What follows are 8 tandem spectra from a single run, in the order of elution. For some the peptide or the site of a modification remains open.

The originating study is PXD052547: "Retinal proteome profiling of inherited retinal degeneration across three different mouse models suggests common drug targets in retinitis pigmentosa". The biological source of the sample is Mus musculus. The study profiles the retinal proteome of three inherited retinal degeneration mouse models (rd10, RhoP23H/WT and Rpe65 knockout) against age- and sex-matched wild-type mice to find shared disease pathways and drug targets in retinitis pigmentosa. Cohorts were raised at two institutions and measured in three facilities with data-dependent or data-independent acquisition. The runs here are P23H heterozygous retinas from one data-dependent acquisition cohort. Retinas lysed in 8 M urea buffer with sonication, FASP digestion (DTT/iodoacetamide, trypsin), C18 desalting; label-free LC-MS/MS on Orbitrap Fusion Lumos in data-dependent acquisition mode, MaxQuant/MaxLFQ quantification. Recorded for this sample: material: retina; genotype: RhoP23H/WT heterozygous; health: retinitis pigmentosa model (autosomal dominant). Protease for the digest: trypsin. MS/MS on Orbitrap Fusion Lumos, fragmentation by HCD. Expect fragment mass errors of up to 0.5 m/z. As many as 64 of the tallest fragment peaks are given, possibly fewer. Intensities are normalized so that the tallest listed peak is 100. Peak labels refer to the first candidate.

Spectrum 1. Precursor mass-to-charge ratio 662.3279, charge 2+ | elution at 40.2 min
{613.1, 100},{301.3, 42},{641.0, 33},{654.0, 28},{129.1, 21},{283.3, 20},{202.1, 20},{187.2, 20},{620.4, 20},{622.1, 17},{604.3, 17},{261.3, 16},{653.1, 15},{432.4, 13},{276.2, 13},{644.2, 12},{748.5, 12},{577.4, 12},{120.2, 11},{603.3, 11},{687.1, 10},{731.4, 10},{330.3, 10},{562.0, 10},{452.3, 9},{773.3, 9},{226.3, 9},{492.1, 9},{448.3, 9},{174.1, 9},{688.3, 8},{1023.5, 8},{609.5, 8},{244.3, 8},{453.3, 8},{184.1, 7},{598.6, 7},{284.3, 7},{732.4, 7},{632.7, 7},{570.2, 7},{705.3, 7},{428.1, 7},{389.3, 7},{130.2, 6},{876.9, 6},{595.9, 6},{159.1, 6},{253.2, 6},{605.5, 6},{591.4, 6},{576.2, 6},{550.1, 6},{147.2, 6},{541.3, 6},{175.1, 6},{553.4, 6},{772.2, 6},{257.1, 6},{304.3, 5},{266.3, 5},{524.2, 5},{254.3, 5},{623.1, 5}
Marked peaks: y1 (147.2); y2 (261.3); y3 (432.4); y5 (620.4); y6 (748.5); y9²⁺ (562.0); b2 (202.1); b3 (301.3); b4 (448.3); b5 (576.2); y2-NH3 (244.3); y5-NH3 (603.3); y6-NH3 (731.4); b3-H2O (283.3); a2 (174.1); imm F (120.2)
Interpretation: NSVFQQGMK[Carbamyl]NK (0.80)

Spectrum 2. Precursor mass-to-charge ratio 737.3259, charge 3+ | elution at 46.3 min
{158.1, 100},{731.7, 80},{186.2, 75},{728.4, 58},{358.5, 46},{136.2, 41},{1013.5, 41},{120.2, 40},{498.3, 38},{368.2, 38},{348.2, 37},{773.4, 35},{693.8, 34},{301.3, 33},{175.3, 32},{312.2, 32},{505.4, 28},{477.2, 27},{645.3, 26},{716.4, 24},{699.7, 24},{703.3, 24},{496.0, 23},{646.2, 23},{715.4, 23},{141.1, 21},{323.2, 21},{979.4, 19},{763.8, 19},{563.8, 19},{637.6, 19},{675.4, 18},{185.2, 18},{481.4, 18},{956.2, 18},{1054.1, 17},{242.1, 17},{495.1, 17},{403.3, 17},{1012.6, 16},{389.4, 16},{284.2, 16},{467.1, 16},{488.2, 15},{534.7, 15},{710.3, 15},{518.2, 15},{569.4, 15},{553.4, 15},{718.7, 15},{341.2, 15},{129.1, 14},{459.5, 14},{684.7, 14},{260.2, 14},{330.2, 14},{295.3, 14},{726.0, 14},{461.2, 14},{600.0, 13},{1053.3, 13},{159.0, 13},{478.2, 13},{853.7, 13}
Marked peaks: y1 (175.3); y2 (312.2); y4 (498.3); y6 (716.4); y7 (773.4); y14²⁺ (853.7); y16³⁺ (637.6); b2 (186.2); b3 (301.3); b5 (505.4); b8²⁺ (461.2); y2-NH3 (295.3); y4-NH3 (481.4); b3-NH3 (284.2); b4-NH3 (341.2); b5-NH3 (488.2); a2 (158.1); y5 or y11²⁺ (645.3); parent-H2O³⁺ (731.7); imm F (120.2); imm Y (136.2)
Interpretation: NAN[Deamidated]GFPYREEEEGAFGEHR (0.95)
Modified residues: deamidation on N3 | Chemical formula: C95H132N28O34 | Theoretical neutral mass: 2208.9461 Da | Backbone bonds with an ion: 9 of 18 | Protein match: Microtubule-associated protein 2 (Map2, P20357)

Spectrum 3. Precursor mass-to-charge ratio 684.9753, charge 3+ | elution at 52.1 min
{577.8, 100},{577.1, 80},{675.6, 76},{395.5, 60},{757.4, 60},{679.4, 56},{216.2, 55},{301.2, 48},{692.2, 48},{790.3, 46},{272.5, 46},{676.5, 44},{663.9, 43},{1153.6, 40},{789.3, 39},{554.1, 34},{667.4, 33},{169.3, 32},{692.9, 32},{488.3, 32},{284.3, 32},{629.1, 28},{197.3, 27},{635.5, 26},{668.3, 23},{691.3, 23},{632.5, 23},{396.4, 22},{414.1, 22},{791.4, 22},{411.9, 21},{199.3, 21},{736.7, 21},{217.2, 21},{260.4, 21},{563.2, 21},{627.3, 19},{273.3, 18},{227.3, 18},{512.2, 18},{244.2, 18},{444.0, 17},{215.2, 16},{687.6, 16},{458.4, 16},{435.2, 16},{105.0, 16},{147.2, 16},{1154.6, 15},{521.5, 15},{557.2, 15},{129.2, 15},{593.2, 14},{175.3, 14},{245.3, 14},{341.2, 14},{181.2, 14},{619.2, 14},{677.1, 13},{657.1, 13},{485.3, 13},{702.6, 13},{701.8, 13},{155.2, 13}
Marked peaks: y1 (175.3); y4 (488.3); y5 (635.5); y6 (692.2); y7 (789.3); b2 (301.2); b3 (414.1); b4 (577.1); b5 (691.3); b6 (790.3); b10²⁺ (632.5); y7²⁺ or b6²⁺ (395.5); b6 M+1 (791.4)
Interpretation: YHIYNVDEDNPGFSEPR picked at isotope +1 (0.90)
Modified residues: none | Chemical formula: C91H126N24O31 | Theoretical neutral mass: 2050.9021 Da | Backbone bonds with an ion: 10 of 16 | Protein match: Rhodopsin kinase GRK1 (Grk1, Q9WVL4)

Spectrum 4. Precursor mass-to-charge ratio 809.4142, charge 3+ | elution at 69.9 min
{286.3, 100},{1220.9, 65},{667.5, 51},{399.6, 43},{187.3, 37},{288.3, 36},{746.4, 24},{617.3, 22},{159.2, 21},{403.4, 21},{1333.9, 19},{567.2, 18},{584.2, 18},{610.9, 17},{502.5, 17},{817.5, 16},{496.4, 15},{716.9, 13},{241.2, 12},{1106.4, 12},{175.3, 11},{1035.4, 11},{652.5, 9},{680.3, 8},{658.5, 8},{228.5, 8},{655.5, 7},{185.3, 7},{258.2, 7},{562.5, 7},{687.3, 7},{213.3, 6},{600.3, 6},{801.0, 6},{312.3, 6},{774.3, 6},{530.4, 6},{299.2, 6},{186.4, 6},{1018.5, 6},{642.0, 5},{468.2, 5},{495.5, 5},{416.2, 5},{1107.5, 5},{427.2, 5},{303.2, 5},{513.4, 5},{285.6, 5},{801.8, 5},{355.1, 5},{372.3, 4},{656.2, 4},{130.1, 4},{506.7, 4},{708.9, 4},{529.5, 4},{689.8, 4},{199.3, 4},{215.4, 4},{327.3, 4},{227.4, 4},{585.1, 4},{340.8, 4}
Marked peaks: y1 (175.3); y2 (303.2); y3 (416.2); y4 (529.5); y5 (600.3); y6 (687.3); y7 (774.3); b6 (680.3); b6²⁺ (340.8); b10²⁺ (562.5); b11²⁺ (655.5); y2-NH3 (286.3); b14-H2O²⁺ (817.5); a2 (199.3); imm W (159.2)
Interpretation: ILNAHMDSLQWVDQSSALLQR picked at isotope +1 (0.45); else ILNAHMDSLQWVDQ[Deamidated]SSALLQR (0.40)
The extra dalton could be deamidation or an isotope peak.
Protein match: Nuclear pore glycoprotein p62 (Nup62, Q63850)

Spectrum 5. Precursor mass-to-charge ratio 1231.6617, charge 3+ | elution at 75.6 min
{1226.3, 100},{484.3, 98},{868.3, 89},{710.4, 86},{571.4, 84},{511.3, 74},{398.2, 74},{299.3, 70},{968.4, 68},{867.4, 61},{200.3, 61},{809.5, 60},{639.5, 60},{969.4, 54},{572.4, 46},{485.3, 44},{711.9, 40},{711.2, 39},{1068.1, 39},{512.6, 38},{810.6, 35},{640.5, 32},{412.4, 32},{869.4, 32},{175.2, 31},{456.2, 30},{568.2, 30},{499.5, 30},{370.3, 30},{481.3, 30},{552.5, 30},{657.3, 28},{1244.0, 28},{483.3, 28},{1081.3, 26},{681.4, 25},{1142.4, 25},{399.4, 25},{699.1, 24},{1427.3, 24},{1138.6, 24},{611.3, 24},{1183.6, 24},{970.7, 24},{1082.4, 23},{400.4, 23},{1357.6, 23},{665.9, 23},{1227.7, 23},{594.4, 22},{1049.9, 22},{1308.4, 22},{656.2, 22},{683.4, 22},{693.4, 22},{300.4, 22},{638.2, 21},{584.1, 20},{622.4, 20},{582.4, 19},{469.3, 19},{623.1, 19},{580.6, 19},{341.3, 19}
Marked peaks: y1 (175.2); y4 (484.3); y5 (571.4); y8 (867.4); y9 (968.4); y11 (1138.6); b2 (200.3); b3 (299.3); b4 (398.2); b5 (511.3); y6-H2O (681.4); b6-H2O (622.4); b7-H2O (693.4); a5 (483.3); a7 (683.4); b4 M+1 (399.4)
Interpretation: AQVVLQ[Deamidated]AVTAVQTANTPLSGTTVSESAVTPAQSPVLR (0.25); else AQVVLQAVTAVQTAN[Deamidated]TPLSGTTVSESAVTPAQSPVLR (0.20); else AQVVLQAVTAVQTANTPLSGTTVSESAVTPAQSPVLR picked at isotope +1 (0.20); else AQVVLQAVTAVQ[Deamidated]TANTPLSGTTVSESAVTPAQSPVLR (0.15)

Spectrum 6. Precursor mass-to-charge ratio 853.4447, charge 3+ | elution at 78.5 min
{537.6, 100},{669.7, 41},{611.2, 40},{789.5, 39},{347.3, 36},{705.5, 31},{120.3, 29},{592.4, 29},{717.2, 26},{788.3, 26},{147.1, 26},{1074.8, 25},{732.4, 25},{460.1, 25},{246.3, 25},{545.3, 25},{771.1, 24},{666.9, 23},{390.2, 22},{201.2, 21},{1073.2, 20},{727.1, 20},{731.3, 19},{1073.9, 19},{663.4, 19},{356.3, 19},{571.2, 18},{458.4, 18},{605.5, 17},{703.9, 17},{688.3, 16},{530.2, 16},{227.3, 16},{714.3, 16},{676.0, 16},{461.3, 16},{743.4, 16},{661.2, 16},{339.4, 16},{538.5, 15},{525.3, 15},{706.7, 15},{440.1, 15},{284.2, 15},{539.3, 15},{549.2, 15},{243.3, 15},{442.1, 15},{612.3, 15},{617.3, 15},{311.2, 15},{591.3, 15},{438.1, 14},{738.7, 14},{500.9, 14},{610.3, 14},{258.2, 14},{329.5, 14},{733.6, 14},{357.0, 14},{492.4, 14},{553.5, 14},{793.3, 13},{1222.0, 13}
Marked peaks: y1 (147.1); y2 (246.3); y3 (347.3); y10²⁺ (611.2); y12²⁺ (732.4); b2 (201.2); b4 (458.4); b5 (545.3); b11²⁺ (605.5); b12²⁺ (669.7); imm F (120.3)
Interpretation: LSQESPQVLLNQFPC[Carbamidomethyl]EN[Deamidated]LLTVK (0.75); else LSQESPQ[Deamidated]VLLNQFPC[Carbamidomethyl]ENLLTVK (0.15)
The peaks do not settle the modification site.
Protein match: Tubulin--tyrosine ligase-like protein 12 (Ttll12, Q3UDE2)

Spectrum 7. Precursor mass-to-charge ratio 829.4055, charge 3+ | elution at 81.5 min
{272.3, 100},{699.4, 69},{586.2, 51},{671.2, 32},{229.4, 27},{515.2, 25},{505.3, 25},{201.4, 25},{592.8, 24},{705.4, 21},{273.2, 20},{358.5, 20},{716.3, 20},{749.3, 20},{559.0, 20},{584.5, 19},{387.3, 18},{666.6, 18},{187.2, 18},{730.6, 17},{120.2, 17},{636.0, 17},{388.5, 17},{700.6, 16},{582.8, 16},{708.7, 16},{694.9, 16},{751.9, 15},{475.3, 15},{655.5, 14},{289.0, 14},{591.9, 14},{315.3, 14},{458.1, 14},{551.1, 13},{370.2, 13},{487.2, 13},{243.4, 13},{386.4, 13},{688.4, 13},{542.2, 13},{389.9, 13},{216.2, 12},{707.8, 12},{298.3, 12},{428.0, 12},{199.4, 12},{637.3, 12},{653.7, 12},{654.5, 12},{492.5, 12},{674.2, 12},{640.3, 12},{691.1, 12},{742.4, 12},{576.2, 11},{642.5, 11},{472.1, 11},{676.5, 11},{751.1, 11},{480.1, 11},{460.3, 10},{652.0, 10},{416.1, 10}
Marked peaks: y2 (272.3); y3 (387.3); y4 (515.2); y5 (586.2); y6 (699.4); b4 (472.1); b6 (671.2)
Interpretation: DLENQALDATSQVC[Carbamidomethyl]QILAQDPR picked at isotope +1 (0.98)
Modified residues: carbamidomethylation on C14 | Chemical formula: C102H169N31O39S | Theoretical neutral mass: 2484.1915 Da | Backbone bonds with an ion: 7 of 21 | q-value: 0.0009

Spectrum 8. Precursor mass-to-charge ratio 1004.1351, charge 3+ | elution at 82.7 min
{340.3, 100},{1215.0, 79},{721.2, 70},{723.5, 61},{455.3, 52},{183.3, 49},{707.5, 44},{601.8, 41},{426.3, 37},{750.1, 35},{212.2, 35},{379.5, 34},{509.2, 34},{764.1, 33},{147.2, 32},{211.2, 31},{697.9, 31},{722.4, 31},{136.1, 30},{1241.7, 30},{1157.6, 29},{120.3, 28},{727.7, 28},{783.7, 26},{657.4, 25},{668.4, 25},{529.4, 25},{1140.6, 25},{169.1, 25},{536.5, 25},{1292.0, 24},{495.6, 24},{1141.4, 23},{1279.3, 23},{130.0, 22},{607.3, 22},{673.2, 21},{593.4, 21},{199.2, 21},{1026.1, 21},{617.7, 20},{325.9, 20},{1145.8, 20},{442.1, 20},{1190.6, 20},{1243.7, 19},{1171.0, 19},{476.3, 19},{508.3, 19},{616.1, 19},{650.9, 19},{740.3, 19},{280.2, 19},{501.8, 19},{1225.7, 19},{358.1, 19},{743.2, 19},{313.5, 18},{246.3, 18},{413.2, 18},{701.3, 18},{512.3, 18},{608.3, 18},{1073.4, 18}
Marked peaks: none made
Interpretation: no peptide assigned